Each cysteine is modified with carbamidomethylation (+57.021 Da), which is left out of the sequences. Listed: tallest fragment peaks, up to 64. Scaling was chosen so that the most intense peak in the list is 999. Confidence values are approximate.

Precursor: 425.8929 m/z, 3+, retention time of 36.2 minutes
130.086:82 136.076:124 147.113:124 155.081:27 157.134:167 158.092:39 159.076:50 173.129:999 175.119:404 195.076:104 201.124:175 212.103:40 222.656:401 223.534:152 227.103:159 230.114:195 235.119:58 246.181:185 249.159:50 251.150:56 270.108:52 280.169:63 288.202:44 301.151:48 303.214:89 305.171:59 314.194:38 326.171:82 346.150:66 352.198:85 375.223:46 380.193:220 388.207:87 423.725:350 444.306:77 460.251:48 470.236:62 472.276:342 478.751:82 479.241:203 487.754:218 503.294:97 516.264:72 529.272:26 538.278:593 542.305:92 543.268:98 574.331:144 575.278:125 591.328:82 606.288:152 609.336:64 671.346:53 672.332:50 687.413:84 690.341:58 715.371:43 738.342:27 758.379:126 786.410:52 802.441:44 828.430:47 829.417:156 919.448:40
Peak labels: y1 (175.119) | y3 (444.306) | y3^2 (222.656) | y4^2 (280.169) | y6^2 (388.207) | y7^2 (423.725) | y8^2 (487.754) | y9^2 (538.278) | b2 (201.124) | y1-NH3 (158.092) | y2-NH3 (314.194) | y4-NH3 (542.305) | y5-NH3 (671.346) | y6-NH3 (758.379) | y7-H2O (828.430) | y7-NH3 (829.417) | y8-H2O^2 (478.751) | y8-NH3^2 (479.241) | y9-H2O^2 (529.272) | a2 (173.129) | internal AS (159.076) | internal TQ-H2O (212.103) | internal TQ (230.114) | internal TQA (301.151)
Assignment: SLTQASEDLRR - near certain
PTMs: none | Elemental formula: C51H90N18O20 | Theoretical neutral mass: 1274.6579 Da | Mass error: -0.8 ppm | Intensity explained: 55% | Cleavages seen: 7 of 10 | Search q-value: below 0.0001 | Taxon: Cajanus cajan

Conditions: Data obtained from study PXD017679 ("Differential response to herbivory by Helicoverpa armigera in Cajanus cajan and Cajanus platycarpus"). Sample origin: Cajanus cajan. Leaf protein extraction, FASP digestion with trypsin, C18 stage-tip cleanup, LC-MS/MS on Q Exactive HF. Recorded for this sample: material: leaf. The proteins had been digested by trypsin. Measurements were performed with Q Exactive HF as the instrument.